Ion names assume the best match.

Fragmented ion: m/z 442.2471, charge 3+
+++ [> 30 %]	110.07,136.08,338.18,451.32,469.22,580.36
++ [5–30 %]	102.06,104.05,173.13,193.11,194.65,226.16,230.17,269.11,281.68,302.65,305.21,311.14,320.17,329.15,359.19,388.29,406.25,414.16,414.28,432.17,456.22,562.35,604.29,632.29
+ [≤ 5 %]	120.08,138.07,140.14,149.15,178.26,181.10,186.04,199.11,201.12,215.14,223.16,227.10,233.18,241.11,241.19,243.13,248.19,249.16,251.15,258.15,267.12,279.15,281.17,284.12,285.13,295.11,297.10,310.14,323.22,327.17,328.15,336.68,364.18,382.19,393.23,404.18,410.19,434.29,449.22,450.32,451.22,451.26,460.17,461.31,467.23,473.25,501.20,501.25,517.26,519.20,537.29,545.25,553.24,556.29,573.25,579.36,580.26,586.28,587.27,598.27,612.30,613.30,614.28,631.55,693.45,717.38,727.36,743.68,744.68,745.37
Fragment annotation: 451.32 -> y1 +K[+304.2071] | 226.16 -> y1^2 | 580.36 -> y2 +E | 693.45 -> y3 +L | 201.12 -> b2 +SL | 338.18 -> b3 +H | 469.22 -> b4 +M | 632.29 -> b5 +Y | 745.37 -> b6 +L | 434.29 -> y1-NH3 | 562.35 -> y2-H2O | 281.68 -> y2-H2O^2 | 320.17 -> b3-H2O | 451.22 -> b4-H2O | 614.28 -> b5-H2O | 727.36 -> b6-H2O | 364.18 -> b6-H2O^2 | 173.13 -> a2 | 604.29 -> a5 | 717.38 -> a6 | 215.14 -> internal LE-CO | 223.16 -> internal LH-CO | 241.11 -> internal HM-CO | 243.13 -> internal LE | 251.15 -> internal LH | 267.12 -> internal MY-CO | 269.11 -> internal HM | 295.11 -> internal MY | 382.19 -> internal LHM | 432.17 -> internal HMY | 545.25 -> internal LHMY | 102.06 -> imm. E | 104.05 -> imm. M | 110.07 -> imm. H | 136.08 -> imm. Y | 305.21 -> tag ion
Peptide candidates: {"SLHMYLEK[+304.2071]": "very strong, 99%"}
Modified residues: a TMTpro tag on K8 | Formula: C54[13C]7H98N12[15N]2O16S | Mass error: +1.0 ppm | Matched intensity: 73% | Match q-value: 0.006 | Protein's organism: Mus musculus | Precursor neutral mass: 1323.719 Da

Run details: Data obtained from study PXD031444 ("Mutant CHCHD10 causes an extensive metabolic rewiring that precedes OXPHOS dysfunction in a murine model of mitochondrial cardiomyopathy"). Derived from Mus musculus. Conditions of this sample: material: heart. Proteins were cut into peptides with trypsin. MS2 spectra: HCD, acquired on Orbitrap Fusion Lumos.